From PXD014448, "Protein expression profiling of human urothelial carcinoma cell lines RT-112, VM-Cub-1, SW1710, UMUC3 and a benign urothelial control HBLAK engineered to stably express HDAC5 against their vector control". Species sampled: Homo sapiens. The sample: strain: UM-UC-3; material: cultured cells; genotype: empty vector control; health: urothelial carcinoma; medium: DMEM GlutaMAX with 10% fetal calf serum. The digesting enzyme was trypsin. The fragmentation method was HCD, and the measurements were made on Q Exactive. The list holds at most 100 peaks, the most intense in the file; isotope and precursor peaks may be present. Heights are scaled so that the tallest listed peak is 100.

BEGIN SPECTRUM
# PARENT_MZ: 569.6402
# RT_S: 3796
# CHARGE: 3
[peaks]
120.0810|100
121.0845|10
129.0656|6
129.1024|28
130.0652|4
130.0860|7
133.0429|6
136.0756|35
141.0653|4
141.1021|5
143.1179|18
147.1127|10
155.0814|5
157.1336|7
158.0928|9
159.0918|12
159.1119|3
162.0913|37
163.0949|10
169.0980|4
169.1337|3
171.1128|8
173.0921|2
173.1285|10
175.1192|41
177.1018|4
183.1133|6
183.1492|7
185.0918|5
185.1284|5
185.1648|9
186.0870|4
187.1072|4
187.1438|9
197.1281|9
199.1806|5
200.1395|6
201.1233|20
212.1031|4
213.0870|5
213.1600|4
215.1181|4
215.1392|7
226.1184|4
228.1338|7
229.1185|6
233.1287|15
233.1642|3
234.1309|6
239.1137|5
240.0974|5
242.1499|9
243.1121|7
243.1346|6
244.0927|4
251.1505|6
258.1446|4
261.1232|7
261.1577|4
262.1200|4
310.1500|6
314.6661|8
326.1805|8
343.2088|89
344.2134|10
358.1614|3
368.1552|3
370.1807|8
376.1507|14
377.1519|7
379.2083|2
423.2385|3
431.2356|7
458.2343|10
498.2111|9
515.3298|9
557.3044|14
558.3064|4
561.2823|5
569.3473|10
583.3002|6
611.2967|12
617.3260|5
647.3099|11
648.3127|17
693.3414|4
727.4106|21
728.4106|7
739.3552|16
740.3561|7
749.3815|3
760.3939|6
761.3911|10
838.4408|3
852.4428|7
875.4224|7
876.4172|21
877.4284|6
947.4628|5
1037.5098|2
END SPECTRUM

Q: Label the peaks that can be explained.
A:
y1 +R	175.12
y3 +PA	343.21
y4 +D	458.23
y5 +V	557.30
y7 +GL	727.41
b4	498.21
b5 +L	611.30
b6 +Q	739.36
b6^2	370.18
b7 +L	852.44
b9 +QG	1037.51
y1-NH3	158.09
y3-NH3	326.18
y8-NH3	838.44
a1	133.04
a5	583.30
HLQ internal	379.21
y3 13C	344.21
y5 13C	558.31
y7 13C	728.41
b6 13C	740.36

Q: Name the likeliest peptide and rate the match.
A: C[Carbamidomethyl]SIHLQLQGLVDPAR
Match confidence: 99%

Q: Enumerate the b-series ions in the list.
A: b4, b5, b6, b7 and b9.

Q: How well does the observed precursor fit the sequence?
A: The mass error is +3.2 ppm, as the calculated m/z is 569.6384.

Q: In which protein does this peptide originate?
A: Valine--tRNA ligase (VARS1, P26640), residues 1185 to 1199.

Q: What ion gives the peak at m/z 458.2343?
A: At m/z 458.2343: y4, corresponding to the last 4 residues (DPAR), charge 1+.